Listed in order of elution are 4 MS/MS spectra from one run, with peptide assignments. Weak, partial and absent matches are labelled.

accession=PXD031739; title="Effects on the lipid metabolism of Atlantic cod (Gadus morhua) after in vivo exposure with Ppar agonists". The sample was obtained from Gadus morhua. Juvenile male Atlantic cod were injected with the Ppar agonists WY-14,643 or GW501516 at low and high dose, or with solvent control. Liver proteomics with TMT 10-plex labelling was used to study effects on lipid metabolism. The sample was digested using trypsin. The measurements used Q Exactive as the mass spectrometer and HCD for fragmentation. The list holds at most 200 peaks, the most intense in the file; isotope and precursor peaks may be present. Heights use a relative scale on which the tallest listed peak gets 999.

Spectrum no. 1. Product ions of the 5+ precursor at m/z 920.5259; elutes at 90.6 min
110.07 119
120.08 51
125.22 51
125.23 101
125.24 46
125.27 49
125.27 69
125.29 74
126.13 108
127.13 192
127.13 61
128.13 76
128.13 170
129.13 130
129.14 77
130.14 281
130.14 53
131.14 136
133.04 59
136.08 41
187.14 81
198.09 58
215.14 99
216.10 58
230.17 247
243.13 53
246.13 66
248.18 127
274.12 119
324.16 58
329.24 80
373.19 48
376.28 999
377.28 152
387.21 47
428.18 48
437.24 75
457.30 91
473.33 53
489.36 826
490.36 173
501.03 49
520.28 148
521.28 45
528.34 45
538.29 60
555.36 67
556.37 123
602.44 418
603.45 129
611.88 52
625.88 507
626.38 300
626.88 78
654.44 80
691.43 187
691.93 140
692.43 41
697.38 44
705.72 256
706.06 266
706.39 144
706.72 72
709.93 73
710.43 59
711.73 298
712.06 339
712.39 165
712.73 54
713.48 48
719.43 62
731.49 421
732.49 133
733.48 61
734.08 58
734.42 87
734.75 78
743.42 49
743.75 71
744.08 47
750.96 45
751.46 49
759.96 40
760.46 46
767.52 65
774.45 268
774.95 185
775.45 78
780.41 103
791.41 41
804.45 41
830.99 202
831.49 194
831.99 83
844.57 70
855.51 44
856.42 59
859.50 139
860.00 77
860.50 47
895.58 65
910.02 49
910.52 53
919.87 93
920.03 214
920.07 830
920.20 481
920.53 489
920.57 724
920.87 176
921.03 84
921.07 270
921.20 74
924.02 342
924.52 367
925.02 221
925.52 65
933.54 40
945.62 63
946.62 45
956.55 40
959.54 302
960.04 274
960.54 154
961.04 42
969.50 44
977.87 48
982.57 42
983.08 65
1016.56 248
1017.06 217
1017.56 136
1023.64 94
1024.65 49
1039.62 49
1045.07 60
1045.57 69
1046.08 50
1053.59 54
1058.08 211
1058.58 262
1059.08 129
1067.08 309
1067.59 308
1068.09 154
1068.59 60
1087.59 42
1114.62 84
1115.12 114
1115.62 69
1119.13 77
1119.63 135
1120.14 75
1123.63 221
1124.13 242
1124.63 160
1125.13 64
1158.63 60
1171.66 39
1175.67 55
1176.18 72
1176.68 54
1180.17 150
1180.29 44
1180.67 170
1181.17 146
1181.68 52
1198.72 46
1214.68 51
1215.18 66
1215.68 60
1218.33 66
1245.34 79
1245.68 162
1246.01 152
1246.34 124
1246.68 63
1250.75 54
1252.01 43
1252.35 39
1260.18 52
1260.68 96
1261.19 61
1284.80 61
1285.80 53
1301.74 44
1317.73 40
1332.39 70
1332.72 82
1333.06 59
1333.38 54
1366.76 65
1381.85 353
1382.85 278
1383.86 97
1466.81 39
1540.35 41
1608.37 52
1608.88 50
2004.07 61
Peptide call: [TMT6plex]-VQVYSSK[TMT6plex]PAELGEANTLIC[Carbamidomethyl]LVQAFHPPEITIELLK[TMT6plex] as its M+3 isotope - very strong
Elemental formula: C202[13C]12H347N46[15N]3O59S; Calculated monoisotopic mass: 4594.5693 Da
Peak identities:
m/z 376.28: y1+
m/z 489.36: y2+
m/z 625.88: b7++
m/z 731.49: y4+
m/z 602.44: y3+
m/z 924.52: b13++ isotope
m/z 1381.85: y10+
m/z 924.02: b13++
m/z 1067.08: b16++
m/z 1067.59: b16++ isotope
m/z 959.54: b14++
m/z 626.38: b7++ isotope
m/z 130.14: tag reporter
m/z 1382.85: y10+ isotope
m/z 960.04: b14++ isotope
m/z 774.45: b10++
m/z 1058.58: b16-H2O++ isotope
m/z 1016.56: b15++
m/z 230.17: tag ion
m/z 1124.13: b17++ isotope
m/z 925.02: b13++ 2nd isotope
m/z 1123.63: b17++
m/z 1017.06: b15++ isotope
m/z 1058.08: b16-H2O++
m/z 830.99: b11++
m/z 831.49: b11++ isotope
m/z 127.13: tag reporter
m/z 691.43: y10++
m/z 774.95: b10++ isotope
m/z 490.36: y2+ isotope
m/z 128.13: tag reporter
m/z 1180.67: b18++ isotope
m/z 1124.63: b17++ 2nd isotope
m/z 1068.09: b16++ 2nd isotope
m/z 960.54: b14++ 2nd isotope
m/z 377.28: y1+ isotope
m/z 1180.17: b18++
m/z 1181.17: b18++ 2nd isotope
m/z 691.93: y10++ isotope
m/z 859.50: b12++
m/z 131.14: tag reporter
m/z 1017.56: b15++ 2nd isotope
m/z 1119.63: y17++ isotope
m/z 732.49: y4+ isotope
m/z 129.13: tag reporter
m/z 603.45: y3+ isotope
m/z 1059.08: b16-H2O++ 2nd isotope
m/z 556.37: b3+
m/z 274.12: int IC[Carbamidomethyl]
m/z 110.07: imm(H)
m/z 1115.12: b17-H2O++ isotope
m/z 126.13: tag reporter
m/z 215.14: int TL
m/z 1383.86: y10+ 2nd isotope
m/z 1260.68: b19++ isotope
m/z 457.30: b2+
m/z 1114.62: b17-H2O++
m/z 831.99: b11++ 2nd isotope
m/z 187.14: int TL-CO
m/z 329.24: b1+
m/z 626.88: b7++ 2nd isotope
m/z 775.45: b10++ 2nd isotope
m/z 1119.13: y17++
m/z 129.14: tag reporter
m/z 860.00: b12++ isotope
m/z 128.13: tag reporter
m/z 1120.14: y17++ 2nd isotope
m/z 437.24: int PPEI
m/z 709.93: b9++
m/z 1176.18: y18++ isotope
m/z 844.57: y5+
m/z 1115.62: b17-H2O++ 2nd isotope
m/z 246.13: int IC[Carbamidomethyl]-CO
m/z 983.08: y15++ isotope
m/z 1366.76: y22-NH3++
m/z 925.52: b13++ 3rd isotope
m/z 1125.13: b17++ 3rd isotope
m/z 945.62: y6+
m/z 719.43: b4+
m/z 1284.80: y9+
m/z 127.13: tag reporter
m/z 1261.19: b19++ 2nd isotope
m/z 538.29: int PPEIT
m/z 1068.59: b16++ 3rd isotope
m/z 133.04: imm(C(cam))
m/z 710.43: b9++ isotope
m/z 216.10: int NT
m/z 324.16: int PPE
m/z 198.09: int NT-H2O
m/z 1175.67: y18++
m/z 1250.75: b7+
m/z 1176.68: y18++ 2nd isotope
m/z 130.14: tag reporter
m/z 1285.80: y9+ isotope
m/z 243.13: int EL
m/z 1181.68: b18++ 3rd isotope
m/z 1260.18: b19++
m/z 120.08: imm(F)
m/z 751.46: y11-H2O++ isotope
m/z 713.48: y4-H2O+
m/z 373.19: int C[Carbamidomethyl]LV
m/z 387.21: int LIC[Carbamidomethyl]
m/z 860.50: b12++ 2nd isotope
m/z 760.46: y11++ isotope
m/z 750.96: y11-H2O++
m/z 946.62: y6+ isotope
m/z 961.04: b14++ 3rd isotope
m/z 982.57: y15++
m/z 692.43: y10++ 2nd isotope
m/z 136.08: imm(Y)
m/z 759.96: y11++
m/z 1171.66: b18-NH3++

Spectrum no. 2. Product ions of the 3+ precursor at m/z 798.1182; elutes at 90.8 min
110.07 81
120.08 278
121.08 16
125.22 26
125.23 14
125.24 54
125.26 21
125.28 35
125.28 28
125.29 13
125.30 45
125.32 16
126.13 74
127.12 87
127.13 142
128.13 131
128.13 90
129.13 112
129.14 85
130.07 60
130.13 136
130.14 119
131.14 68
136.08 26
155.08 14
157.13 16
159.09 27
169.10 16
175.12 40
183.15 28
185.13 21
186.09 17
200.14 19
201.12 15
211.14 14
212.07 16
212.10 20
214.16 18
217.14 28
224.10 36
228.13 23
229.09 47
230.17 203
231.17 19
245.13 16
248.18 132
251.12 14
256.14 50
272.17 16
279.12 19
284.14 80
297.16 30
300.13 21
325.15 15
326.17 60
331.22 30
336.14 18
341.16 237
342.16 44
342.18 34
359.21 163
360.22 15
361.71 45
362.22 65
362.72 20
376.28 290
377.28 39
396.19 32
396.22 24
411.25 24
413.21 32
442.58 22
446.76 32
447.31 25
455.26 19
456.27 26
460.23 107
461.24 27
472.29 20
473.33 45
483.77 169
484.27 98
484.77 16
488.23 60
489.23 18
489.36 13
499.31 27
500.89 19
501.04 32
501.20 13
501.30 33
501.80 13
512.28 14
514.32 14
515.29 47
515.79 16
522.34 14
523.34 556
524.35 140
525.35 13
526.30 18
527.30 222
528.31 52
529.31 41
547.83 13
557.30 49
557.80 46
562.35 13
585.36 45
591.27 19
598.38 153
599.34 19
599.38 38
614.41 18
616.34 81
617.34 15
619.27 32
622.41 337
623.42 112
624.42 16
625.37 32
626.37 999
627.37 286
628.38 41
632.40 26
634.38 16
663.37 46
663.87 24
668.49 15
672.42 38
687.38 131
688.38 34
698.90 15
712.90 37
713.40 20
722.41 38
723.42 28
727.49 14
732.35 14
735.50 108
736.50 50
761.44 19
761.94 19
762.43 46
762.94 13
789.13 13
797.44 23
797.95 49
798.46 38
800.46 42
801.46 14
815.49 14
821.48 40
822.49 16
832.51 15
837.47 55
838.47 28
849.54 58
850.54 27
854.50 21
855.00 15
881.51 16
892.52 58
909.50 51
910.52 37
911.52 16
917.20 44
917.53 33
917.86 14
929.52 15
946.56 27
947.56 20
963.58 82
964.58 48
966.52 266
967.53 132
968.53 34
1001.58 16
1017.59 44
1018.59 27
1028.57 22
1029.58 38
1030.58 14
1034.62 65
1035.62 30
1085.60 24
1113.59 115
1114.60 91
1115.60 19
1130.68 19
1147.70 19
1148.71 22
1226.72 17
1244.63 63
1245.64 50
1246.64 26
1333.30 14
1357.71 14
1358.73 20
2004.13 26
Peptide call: [TMT6plex]-EPAVPWGFMLANNLVFK[TMT6plex] as its M+1 isotope - very strong
Elemental formula: C109[13C]8H177N23[15N]2O26S; Calculated monoisotopic mass: 2390.3226 Da
Peak identities:
m/z 626.37: b4+
m/z 523.34: y2+
m/z 622.41: y3+
m/z 376.28: y1+
m/z 627.37: b4+ isotope
m/z 120.08: imm(F)
m/z 966.52: b7+
m/z 341.16: int PWG
m/z 527.30: b3+
m/z 230.17: tag ion
m/z 359.21: b1+
m/z 598.38: a4+
m/z 127.13: tag reporter
m/z 524.35: y2+ isotope
m/z 130.13: tag reporter
m/z 967.53: b7+ isotope
m/z 128.13: tag reporter
m/z 130.14: tag reporter
m/z 1113.59: b8+
m/z 129.13: tag reporter
m/z 623.42: y3+ isotope
m/z 735.50: y4+
m/z 1114.60: b8+ isotope
m/z 128.13: tag reporter
m/z 127.12: tag reporter
m/z 129.14: tag reporter
m/z 963.58: y6+
m/z 284.14: int PW
m/z 126.13: tag reporter
m/z 131.14: tag reporter
m/z 1034.62: y7+
m/z 1244.63: b9+
m/z 488.23: int PWGF
m/z 849.54: y5+
m/z 528.31: b3+ isotope
m/z 909.50: b6+
m/z 736.50: y4+ isotope
m/z 256.14: int PW-CO
m/z 1245.64: b9+ isotope
m/z 964.58: y6+ isotope
m/z 229.09: int NN
m/z 1017.59: y7-NH3+
m/z 342.16: int PWG isotope
m/z 628.38: b4+ 2nd isotope
m/z 377.28: y1+ isotope
m/z 599.38: a4+ isotope
m/z 968.53: b7+ 2nd isotope
m/z 342.18: int NNL
m/z 413.21: int LANN
m/z 619.27: int PWGFM
m/z 1035.62: y7+ isotope
m/z 331.22: a1+
m/z 217.14: int ML-CO
m/z 159.09: imm(W)
m/z 499.31: a3+
m/z 850.54: y5+ isotope
m/z 946.56: y6-NH3+
m/z 1018.59: y7-NH3+ isotope
m/z 1246.64: b9+ 2nd isotope
m/z 456.27: b2+
m/z 1085.60: a8+
m/z 228.13: int NL
m/z 1148.71: y8+ isotope
m/z 300.13: int ANN
m/z 185.13: int LA
m/z 947.56: y6-NH3+ isotope
m/z 1358.73: b10+ isotope
m/z 231.17: tag ion isotope
m/z 1115.60: b8+ 2nd isotope
m/z 200.14: int NL-CO
m/z 1147.70: y8+
m/z 1130.68: y8-NH3+
m/z 279.12: int FM
m/z 336.14: int GFM
m/z 489.23: int PWGF isotope
m/z 186.09: int AN
m/z 121.08: imm(F) isotope
m/z 624.42: y3+ 2nd isotope
m/z 245.13: int ML
m/z 169.10: int PA
m/z 881.51: a6+
m/z 157.13: int LA-CO
m/z 360.22: b1+ isotope
m/z 832.51: y5-NH3+
m/z 1357.71: b10+
m/z 732.35: int PWGFML
m/z 251.12: int FM-CO
m/z 525.35: y2+ 2nd isotope

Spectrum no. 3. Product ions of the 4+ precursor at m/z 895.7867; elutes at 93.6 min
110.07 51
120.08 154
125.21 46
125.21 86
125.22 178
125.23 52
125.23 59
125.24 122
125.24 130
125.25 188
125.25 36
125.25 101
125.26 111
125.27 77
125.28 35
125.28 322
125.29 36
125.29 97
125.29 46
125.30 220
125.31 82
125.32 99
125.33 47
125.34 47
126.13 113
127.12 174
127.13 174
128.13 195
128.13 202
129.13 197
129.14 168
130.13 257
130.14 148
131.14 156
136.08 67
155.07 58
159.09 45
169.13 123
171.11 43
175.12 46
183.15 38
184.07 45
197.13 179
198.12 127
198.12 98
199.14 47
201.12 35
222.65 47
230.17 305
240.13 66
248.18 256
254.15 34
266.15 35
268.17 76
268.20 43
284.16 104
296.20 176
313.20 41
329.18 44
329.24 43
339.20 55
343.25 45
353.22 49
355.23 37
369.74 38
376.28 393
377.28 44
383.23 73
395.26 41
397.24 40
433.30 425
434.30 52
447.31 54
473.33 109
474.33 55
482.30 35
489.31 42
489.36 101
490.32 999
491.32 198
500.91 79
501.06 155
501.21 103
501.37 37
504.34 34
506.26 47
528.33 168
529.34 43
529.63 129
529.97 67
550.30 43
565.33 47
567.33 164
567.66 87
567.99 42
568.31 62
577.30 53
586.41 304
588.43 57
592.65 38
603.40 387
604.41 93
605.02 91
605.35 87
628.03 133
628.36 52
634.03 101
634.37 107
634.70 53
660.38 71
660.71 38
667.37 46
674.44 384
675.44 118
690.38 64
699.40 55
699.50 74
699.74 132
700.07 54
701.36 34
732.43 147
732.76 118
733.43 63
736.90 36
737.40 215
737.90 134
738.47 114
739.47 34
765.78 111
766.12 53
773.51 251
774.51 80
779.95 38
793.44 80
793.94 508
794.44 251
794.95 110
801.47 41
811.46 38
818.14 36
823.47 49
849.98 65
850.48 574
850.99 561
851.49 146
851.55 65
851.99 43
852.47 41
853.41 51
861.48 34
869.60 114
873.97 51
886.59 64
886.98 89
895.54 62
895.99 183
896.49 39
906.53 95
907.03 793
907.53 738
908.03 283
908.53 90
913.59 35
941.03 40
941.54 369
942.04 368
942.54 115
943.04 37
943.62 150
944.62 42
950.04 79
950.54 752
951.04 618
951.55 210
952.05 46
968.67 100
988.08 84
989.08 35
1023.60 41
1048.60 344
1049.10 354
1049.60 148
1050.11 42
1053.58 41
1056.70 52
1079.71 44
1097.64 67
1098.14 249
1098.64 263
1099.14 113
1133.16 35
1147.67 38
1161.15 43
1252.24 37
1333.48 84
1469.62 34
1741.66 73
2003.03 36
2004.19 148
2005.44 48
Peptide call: [TMT6plex]-VAQEK[TMT6plex]DTENILISPVVVASALGLVALGGK[TMT6plex] as its M+1 isotope - very strong
Elemental formula: C153[13C]12H283N36[15N]3O47; Calculated monoisotopic mass: 3578.1267 Da
Peak identities:
m/z 490.32: y3+
m/z 907.03: b12++
m/z 950.54: b13++
m/z 907.53: b12++ isotope
m/z 951.04: b13++ isotope
m/z 850.48: b11++
m/z 850.99: b11++ isotope
m/z 793.94: b10++
m/z 433.30: y2+
m/z 376.28: y1+
m/z 603.40: y4+
m/z 674.44: y5+
m/z 941.54: b13-H2O++
m/z 942.04: b13-H2O++ isotope
m/z 1049.10: b15++ isotope
m/z 1048.60: b15++
m/z 230.17: tag ion
m/z 908.03: b12++ 2nd isotope
m/z 1098.64: b16++ isotope
m/z 130.13: tag reporter
m/z 773.51: y6+
m/z 794.44: b10++ isotope
m/z 1098.14: b16++
m/z 737.40: b9++
m/z 951.55: b13++ 2nd isotope
m/z 128.13: tag reporter
m/z 491.32: y3+ isotope
m/z 129.13: tag reporter
m/z 128.13: tag reporter
m/z 197.13: int PV
m/z 296.20: int PVV
m/z 127.13: tag reporter
m/z 127.12: tag reporter
m/z 528.33: b3+
m/z 129.14: tag reporter
m/z 131.14: tag reporter
m/z 943.62: y8+
m/z 1049.60: b15++ 2nd isotope
m/z 130.14: tag reporter
m/z 851.49: b11++ 2nd isotope
m/z 737.90: b9++ isotope
m/z 169.13: int PV-CO
m/z 675.44: y5+ isotope
m/z 942.54: b13-H2O++ 2nd isotope
m/z 126.13: tag reporter
m/z 1099.14: b16++ 2nd isotope
m/z 794.95: b10++ 2nd isotope
m/z 284.16: int SPV
m/z 604.41: y4+ isotope
m/z 908.53: b12++ 3rd isotope
m/z 774.51: y6+ isotope
m/z 383.23: int SPVV
m/z 886.59: y7+
m/z 895.54: parent++++
m/z 1056.70: y9+
m/z 434.30: y2+ isotope
m/z 199.14: int VV
m/z 565.33: b6++
m/z 952.05: b13++ 3rd isotope
m/z 329.18: int VASA
m/z 377.28: y1+ isotope
m/z 529.34: b3+ isotope
m/z 171.11: int VA
m/z 329.24: b1+
m/z 851.99: b11++ 3rd isotope
m/z 1050.11: b15++ 3rd isotope
m/z 944.62: y8+ isotope
m/z 395.26: int PVVV
m/z 397.24: int ISPV
m/z 1147.67: b17++
m/z 355.23: int ALGL
m/z 943.04: b13-H2O++ 3rd isotope
m/z 201.12: int IS
m/z 266.15: int SPV-H2O

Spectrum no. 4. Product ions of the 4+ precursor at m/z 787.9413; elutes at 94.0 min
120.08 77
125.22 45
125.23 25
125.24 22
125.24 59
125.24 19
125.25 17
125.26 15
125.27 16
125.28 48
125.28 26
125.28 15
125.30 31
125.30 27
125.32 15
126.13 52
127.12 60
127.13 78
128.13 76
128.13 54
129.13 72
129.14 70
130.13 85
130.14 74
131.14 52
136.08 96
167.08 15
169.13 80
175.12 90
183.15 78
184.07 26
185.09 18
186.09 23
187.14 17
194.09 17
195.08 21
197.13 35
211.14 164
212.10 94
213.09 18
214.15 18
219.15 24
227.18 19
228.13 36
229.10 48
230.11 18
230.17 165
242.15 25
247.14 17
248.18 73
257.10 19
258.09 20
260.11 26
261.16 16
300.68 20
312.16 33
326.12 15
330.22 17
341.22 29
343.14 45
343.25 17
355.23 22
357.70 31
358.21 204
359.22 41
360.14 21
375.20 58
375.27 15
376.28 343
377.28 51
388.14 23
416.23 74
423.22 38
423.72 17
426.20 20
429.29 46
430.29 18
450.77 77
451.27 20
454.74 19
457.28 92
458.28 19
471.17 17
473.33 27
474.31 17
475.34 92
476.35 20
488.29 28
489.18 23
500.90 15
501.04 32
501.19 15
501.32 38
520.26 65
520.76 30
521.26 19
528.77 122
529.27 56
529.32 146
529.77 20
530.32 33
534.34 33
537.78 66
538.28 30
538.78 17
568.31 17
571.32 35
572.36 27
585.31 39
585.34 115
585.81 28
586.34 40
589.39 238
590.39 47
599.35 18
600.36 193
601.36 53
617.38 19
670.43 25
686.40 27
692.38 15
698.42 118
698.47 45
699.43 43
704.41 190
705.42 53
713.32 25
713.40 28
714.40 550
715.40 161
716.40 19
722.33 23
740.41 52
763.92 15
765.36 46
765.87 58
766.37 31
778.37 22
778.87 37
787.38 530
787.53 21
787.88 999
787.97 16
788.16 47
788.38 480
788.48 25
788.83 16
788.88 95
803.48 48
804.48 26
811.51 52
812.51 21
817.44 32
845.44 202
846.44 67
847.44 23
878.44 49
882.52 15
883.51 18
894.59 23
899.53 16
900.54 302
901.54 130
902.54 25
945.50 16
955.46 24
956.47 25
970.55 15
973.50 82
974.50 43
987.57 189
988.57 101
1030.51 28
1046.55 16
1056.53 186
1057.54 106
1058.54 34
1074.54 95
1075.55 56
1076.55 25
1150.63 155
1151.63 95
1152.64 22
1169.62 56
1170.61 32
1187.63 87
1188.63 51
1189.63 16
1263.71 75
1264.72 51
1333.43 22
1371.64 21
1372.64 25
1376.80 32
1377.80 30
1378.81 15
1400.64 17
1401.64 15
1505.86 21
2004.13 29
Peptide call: [TMT6plex]-GEIANMQTIPLFVQLLYSPVDNVK[TMT6plex] as its M+1 isotope - moderate; or [TMT6plex]-GEIANMQTIPLFVQ[Deamidated]LLYSPVDNVK[TMT6plex] - very weak
A deamidated peptide is hard to tell from a heavier isotope of the unmodified one.
Peak identities (top candidate):
m/z 714.40: b5+
m/z 376.28: y1+
m/z 900.54: y6+
m/z 589.39: y3+
m/z 358.21: int PLF
m/z 845.44: b6+
m/z 600.36: b4+
m/z 704.41: y4+
m/z 987.57: y7+
m/z 1056.53: b8-H2O+
m/z 230.17: tag ion
m/z 211.14: int IP
m/z 715.40: b5+ isotope
m/z 1150.63: y8+
m/z 529.32: b3+
m/z 901.54: y6+ isotope
m/z 698.42: int PLFVQL
m/z 585.34: int PLFVQ
m/z 1057.54: b8-H2O+ isotope
m/z 988.57: y7+ isotope
m/z 136.08: imm(Y)
m/z 1074.54: b8+
m/z 1151.63: y8+ isotope
m/z 212.10: int QT-H2O
m/z 475.34: y2+
m/z 457.28: int PLFV
m/z 1187.63: b9+
m/z 130.13: tag reporter
m/z 973.50: b7+
m/z 169.13: int PV-CO
m/z 127.13: tag reporter
m/z 183.15: int IP-CO
m/z 120.08: imm(F)
m/z 450.77: y6++
m/z 128.13: tag reporter
m/z 1263.71: y9+
m/z 130.14: tag reporter
m/z 416.23: b2+
m/z 129.13: tag reporter
m/z 129.14: tag reporter
m/z 846.44: b6+ isotope
m/z 127.12: tag reporter
m/z 375.20: int FVQ
m/z 1169.62: b9-H2O+
m/z 1075.55: b8+ isotope
m/z 128.13: tag reporter
m/z 705.42: y4+ isotope
m/z 601.36: b4+ isotope
m/z 126.13: tag reporter
m/z 131.14: tag reporter
m/z 1264.72: y9+ isotope
m/z 1188.63: b9+ isotope
m/z 377.28: y1+ isotope
m/z 803.48: y5+
m/z 590.39: y3+ isotope
m/z 699.43: int PLFVQL isotope
m/z 974.50: b7+ isotope
m/z 359.22: int PLF isotope
m/z 586.34: int PLFVQ isotope
m/z 501.32: a3+
m/z 228.13: int VQ
m/z 197.13: int PV
m/z 1058.54: b8-H2O+ 2nd isotope
m/z 312.16: int PVD
m/z 530.32: b3+ isotope
m/z 1170.61: b9-H2O+ isotope
m/z 1376.80: y10+
m/z 817.44: a6+
m/z 1377.80: y10+ isotope
m/z 341.22: int VQL
m/z 488.29: int LFVQ
m/z 572.36: y3-NH3+
m/z 686.40: y4-H2O+
m/z 260.11: int MQ
m/z 804.48: y5+ isotope
m/z 902.54: y6+ 2nd isotope
m/z 242.15: int QL
m/z 956.47: b7-NH3+
m/z 1076.55: b8+ 2nd isotope
m/z 219.15: int FV-CO
m/z 847.44: b6+ 2nd isotope
m/z 186.09: int AN
m/z 355.23: int QLL
m/z 1152.64: y8+ 2nd isotope
m/z 451.27: y6++ isotope
m/z 476.35: y2+ isotope
m/z 426.20: int PVDN
m/z 716.40: b5+ 2nd isotope
m/z 227.18: int LL
m/z 458.28: int PLFV isotope
m/z 185.09: int SP
m/z 883.51: y6-NH3+
m/z 214.15: int QL-CO
m/z 230.11: int QT
m/z 247.14: int FV
m/z 945.50: a7+
m/z 1046.55: a8+
m/z 261.16: int LF
m/z 1189.63: b9+ 2nd isotope
m/z 167.08: int SP-H2O
m/z 882.52: y6-H2O+
m/z 970.55: y7-NH3+
m/z 1378.81: y10+ 2nd isotope